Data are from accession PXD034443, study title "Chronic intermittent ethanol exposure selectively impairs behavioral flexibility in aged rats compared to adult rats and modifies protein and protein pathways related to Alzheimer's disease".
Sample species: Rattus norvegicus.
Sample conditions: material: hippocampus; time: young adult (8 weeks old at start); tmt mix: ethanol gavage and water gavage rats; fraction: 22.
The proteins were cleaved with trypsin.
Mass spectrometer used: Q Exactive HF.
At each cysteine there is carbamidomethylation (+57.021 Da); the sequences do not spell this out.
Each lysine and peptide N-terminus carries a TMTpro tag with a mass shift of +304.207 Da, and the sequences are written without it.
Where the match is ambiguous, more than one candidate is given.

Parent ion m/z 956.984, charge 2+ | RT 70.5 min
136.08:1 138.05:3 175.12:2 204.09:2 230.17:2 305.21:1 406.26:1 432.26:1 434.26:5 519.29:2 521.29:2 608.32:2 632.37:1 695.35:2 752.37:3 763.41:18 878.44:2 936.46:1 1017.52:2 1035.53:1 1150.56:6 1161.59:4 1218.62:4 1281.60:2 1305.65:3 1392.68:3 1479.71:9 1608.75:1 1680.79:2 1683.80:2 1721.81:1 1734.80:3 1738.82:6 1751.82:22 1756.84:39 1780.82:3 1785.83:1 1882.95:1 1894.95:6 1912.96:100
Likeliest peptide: ESSSGPSVDMLSSLGR 99%
Modifications: only the fixed ones
Chemical formula: C72[13C]7H134N20[15N]2O30S
Intensity explained: 65%
Measured neutral mass: 1911.953 Da
Order not fixed by the main ion series: P6-S7, S13-G15
Explained peaks: 175.12 (y1) | 305.21 (cleaved tag) | 406.26 (a1) | 432.26 (y4) | 434.26 (b1) | 519.29 (y5) | 521.29 (b2) | 608.32 (b3) | 632.37 (y6) | 695.35 (b4) | 752.37 (b5) | 763.41 (y7) | 878.44 (y8) | 936.46 (b7) | 1017.52 (b8-H2O) | 1035.53 (b8) | 1150.56 (b9) | 1161.59 (y11) | 1218.62 (y12) | 1281.60 (b10) | 1305.65 (y13) | 1392.68 (y14) | 1479.71 (y15) | 1912.96 (precursor)